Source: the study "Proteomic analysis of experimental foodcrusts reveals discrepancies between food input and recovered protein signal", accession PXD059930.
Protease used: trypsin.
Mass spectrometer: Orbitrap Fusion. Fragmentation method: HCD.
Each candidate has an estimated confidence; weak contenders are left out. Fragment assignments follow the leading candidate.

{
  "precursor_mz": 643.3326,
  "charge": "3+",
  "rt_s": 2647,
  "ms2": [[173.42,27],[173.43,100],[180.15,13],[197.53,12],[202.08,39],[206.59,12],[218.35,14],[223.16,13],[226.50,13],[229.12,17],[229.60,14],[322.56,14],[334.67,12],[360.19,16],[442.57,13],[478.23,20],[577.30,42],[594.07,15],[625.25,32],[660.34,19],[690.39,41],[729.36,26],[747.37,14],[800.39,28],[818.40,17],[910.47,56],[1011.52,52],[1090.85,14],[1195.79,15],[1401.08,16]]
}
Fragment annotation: 478.23 -> y4, 577.30 -> y5, 690.39 -> y6, 910.47 -> y8, 1011.52 -> y9, 660.34 -> b7, 747.37 -> b8, 818.40 -> b9, 729.36 -> b8-H2O, 800.39 -> b9-H2O, 229.12 -> int VE, 360.19 -> int PVY
Proposed peptide: APVYTGASAVTGYIVEMAK (high, 90%)
Mods: none
Calculated monoisotopic mass: 1926.9761 Da
Error: -0.1 ppm
Cleavages seen: 8 of 18
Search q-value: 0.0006
Precursor neutral mass: 1926.976 Da